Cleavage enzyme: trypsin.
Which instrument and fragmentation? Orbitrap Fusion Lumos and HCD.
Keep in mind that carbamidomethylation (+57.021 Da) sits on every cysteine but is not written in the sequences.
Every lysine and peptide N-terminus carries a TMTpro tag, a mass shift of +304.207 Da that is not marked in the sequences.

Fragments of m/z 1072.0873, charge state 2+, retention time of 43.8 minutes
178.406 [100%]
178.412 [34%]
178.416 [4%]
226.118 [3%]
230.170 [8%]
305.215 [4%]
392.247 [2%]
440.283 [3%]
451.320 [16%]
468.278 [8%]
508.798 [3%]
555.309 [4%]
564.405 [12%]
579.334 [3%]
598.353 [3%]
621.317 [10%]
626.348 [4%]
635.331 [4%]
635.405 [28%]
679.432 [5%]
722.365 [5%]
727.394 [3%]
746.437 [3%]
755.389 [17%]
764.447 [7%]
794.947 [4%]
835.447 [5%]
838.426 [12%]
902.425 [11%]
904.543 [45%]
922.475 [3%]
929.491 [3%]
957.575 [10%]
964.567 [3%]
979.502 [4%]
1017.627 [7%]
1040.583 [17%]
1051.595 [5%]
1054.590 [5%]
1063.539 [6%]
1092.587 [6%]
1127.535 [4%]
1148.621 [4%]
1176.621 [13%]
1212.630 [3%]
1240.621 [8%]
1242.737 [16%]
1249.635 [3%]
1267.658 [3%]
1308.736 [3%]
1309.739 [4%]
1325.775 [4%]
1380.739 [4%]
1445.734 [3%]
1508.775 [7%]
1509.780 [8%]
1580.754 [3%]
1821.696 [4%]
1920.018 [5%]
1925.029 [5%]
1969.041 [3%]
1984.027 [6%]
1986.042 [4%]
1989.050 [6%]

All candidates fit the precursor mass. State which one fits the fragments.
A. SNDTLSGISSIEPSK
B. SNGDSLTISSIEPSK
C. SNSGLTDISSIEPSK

A, that is, SNDTLSGISSIEPSK. b and y ions matched to peaks: 14 for A, 9 for B and 10 for C.

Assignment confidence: very high, 99%
Fragment annotation: cleaved tag (305.215), b1 (392.247), y1 (451.320), b3 (621.317), y3 (635.405), b4 (722.365), y4-H2O (746.437), y4 (764.447), b5 (835.447), b6 (922.475), y6 (964.567), b7 (979.502), y7 (1051.595), b8 (1092.587), y10 (1308.736), y10 M+1 (1309.739), b12 (1508.775), b12 M+1 (1509.780)
Probably mixed in: YSAEM(ox)PQLPQDLK (2+), giving b2 (555.309), y2 (564.405), b3 (626.348), y3 (679.432), b4 (755.389), b5 (902.425), y5 (904.543), y6 (1017.627), b7 (1127.535), b8 (1240.621), y8 (1242.737), b11 (1580.754)